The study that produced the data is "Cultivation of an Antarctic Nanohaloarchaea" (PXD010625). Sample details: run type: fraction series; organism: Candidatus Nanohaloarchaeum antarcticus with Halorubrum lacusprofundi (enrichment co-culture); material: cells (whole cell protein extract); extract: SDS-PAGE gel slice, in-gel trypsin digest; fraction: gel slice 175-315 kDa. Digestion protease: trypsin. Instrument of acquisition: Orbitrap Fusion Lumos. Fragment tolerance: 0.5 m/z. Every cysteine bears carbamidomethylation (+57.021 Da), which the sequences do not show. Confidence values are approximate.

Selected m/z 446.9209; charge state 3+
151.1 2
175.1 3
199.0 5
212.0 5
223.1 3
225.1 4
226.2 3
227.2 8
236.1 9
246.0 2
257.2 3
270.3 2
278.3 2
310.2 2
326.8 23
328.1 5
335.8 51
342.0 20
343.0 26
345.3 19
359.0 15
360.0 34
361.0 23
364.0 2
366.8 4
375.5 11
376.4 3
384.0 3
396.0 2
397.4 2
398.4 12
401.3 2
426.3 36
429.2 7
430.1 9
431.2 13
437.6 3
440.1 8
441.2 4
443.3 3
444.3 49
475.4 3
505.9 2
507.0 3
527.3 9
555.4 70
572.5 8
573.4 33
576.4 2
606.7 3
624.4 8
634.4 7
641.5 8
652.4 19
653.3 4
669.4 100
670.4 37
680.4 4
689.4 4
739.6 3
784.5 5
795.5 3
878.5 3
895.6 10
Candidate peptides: {"RLGVENPEVAVR": "near certain"}
Mods: none | Molecular formula: C57H99N19O18 | Bond coverage: 9 of 11 | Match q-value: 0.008 | Precursor neutral mass: 1337.741 Da | Cleavage: one end was not made by the enzyme | Stretches of unproven order: R1-L2, A10-V11
Identified fragments:
151.1 2 ?
175.1 3 y1
199.0 5 ?
212.0 5 ?
223.1 3 ?
225.1 4 ?
226.2 3 ?
227.2 8 ?
236.1 9 ?
246.0 2 ?
257.2 3 y2-NH3
270.3 2 b2
278.3 2 ?
310.2 2 b3-NH3
326.8 23 ?
328.1 5 ?
335.8 51 y6++
342.0 20 ?
343.0 26 ?
345.3 19 y3
359.0 15 ?
360.0 34 ?
361.0 23 ?
364.0 2 ?
366.8 4 ?
375.5 11 ?
376.4 3 ?
384.0 3 ?
396.0 2 ?
397.4 2 ?
398.4 12 a4
401.3 2 ?
426.3 36 b4
429.2 7 ?
430.1 9 ?
431.2 13 ?
437.6 3 ?
440.1 8 ?
441.2 4 ?
443.3 3 ?
444.3 49 y4
475.4 3 ?
505.9 2 ?
507.0 3 y9++
527.3 9 a5
555.4 70 b5
572.5 8 ?
573.4 33 y5
576.4 2 ?
606.7 3 ?
624.4 8 ?
634.4 7 ?
641.5 8 ?
652.4 19 y6-H2O or b6-NH3
653.3 4 ?
669.4 100 b6
670.4 37 ?
680.4 4 ?
689.4 4 ?
739.6 3 ?
784.5 5 y7
795.5 3 ?
878.5 3 b8-NH3
895.6 10 b8